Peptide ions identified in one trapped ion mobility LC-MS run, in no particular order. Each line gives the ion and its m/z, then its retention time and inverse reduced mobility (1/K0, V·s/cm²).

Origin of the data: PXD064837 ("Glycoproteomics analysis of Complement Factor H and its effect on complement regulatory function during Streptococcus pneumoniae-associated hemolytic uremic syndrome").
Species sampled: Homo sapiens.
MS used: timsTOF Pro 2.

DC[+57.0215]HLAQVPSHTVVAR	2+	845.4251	9.2	1.098
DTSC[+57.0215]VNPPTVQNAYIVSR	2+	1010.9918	12.3	1.128
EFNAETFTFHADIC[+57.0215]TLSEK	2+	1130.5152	16.4	1.194